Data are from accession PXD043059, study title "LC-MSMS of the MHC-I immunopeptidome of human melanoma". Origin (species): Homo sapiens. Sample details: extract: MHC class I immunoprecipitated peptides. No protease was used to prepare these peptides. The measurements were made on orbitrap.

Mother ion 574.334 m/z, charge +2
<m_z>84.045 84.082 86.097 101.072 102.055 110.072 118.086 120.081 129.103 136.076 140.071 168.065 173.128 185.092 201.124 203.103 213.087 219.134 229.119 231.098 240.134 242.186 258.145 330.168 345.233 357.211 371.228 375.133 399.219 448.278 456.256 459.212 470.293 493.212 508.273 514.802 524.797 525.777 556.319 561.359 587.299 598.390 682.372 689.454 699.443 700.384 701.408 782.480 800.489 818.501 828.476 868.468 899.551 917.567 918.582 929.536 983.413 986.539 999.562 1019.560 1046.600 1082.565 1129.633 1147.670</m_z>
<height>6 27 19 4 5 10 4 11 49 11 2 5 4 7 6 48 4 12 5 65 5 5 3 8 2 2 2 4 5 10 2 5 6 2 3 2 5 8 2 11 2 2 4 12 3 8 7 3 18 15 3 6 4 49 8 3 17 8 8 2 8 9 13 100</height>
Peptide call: TEVEKIKTTV, high
Modified residues: none; Intensity explained: 54%; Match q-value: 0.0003; Protein: Dynactin subunit 2 (DCTN2, Q13561); Location: 115-124; Neutral mass: 1146.653 Da
What each peak is: 118.086 y1 | 219.134 y2 | 448.278 y4 | 561.359 y5 | 689.454 y6 | 345.233 y6++ | 818.501 y7 | 917.567 y8 | 1046.600 y9 | 231.098 b2 | 330.168 b3 | 459.212 b4 | 587.299 b5 | 700.384 b6 | 828.476 b7 | 929.536 b8 | 201.124 y2-H2O | 800.489 y7-H2O | 899.551 y8-H2O | 514.802 y9-H2O++ | 213.087 b2-H2O | 682.372 b6-H2O | 456.256 b8-H2O++ | 203.103 a2 | 229.119 int. EV | 240.134 int. EK-H2O | 242.186 int. KI | 258.145 int. EK | 357.211 int. VEK | 371.228 int. EKI | 84.045 Imm-E-H2O | 84.082 Imm-K-NH3 | 86.097 Imm-L/I | 102.055 Imm-E